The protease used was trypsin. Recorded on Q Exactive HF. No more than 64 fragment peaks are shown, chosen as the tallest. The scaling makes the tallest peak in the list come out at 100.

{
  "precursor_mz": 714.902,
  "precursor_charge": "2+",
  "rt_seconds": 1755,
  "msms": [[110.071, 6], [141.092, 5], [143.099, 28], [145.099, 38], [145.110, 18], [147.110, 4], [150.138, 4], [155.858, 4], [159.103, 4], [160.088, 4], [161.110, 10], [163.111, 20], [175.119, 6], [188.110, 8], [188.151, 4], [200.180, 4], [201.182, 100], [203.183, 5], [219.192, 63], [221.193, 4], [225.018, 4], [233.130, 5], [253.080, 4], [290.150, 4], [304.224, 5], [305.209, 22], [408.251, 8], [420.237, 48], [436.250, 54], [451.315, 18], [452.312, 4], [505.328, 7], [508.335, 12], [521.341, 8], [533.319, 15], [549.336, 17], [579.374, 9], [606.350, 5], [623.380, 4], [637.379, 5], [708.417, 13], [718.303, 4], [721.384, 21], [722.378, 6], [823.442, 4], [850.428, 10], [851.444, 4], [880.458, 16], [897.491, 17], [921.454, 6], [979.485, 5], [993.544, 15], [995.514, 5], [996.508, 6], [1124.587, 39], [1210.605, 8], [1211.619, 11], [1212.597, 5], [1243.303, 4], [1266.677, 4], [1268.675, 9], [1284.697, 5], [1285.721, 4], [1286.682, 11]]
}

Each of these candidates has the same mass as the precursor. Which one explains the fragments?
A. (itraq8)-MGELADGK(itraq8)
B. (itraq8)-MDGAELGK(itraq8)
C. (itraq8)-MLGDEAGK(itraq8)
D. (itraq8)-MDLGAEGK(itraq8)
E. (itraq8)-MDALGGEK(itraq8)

C = (itraq8)-MLGDEAGK(itraq8).

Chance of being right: 99%
Fragment ions:
305.209 → intact tag
408.251 → a1+
436.250 → b1+
451.315 → y1+
508.335 → y2+
521.341 → a2+
549.336 → b2+
579.374 → y3+
606.350 → b3+
708.417 → y4+
721.384 → b4+
823.442 → y5+
850.428 → b5+
880.458 → y6+
921.454 → b6+
993.544 → y7+